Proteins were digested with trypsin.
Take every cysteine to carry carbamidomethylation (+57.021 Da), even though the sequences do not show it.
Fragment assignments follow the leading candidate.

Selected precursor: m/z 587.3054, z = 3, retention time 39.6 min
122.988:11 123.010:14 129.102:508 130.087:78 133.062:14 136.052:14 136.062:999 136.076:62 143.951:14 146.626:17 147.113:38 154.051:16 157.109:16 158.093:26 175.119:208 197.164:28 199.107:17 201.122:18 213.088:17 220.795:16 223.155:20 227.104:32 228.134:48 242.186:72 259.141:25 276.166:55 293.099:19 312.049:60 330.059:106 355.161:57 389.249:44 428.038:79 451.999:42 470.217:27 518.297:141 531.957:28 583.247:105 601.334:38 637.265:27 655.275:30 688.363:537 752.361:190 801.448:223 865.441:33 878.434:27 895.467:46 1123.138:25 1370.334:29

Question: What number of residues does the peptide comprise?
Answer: A total of 15 residues.

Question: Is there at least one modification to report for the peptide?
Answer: Yes; oxidation on M11.

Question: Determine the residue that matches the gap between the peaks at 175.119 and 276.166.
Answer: Observed difference: 101.047. Matching residue: threonine (T). Residue mass: 101.048.

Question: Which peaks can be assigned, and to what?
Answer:
688.363 y6-CH4SO
801.448 y7-CH4SO
175.119 y1
752.361 y6
518.297 y4
583.247 internal-PEQNN
242.186 b2
355.161 internal-PEQ
276.166 y2
895.467 b8
389.249 y3
601.334 y5-CH4SO
865.441 y7
878.434 b8-NH3
158.093 y1-NH3
259.141 y2-NH3
157.109 y1-H2O

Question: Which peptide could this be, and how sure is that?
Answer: {"KIPEQNNALSM[+15.9949]ELTR": "99%"}

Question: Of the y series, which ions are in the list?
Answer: y1, y2, y3, y4, y6 and y7.

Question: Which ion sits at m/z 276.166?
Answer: That's y2 at m/z 276.166, in other words the last 2 residues (TR), charge 1+.

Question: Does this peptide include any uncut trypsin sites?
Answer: 1, C-terminal to K1.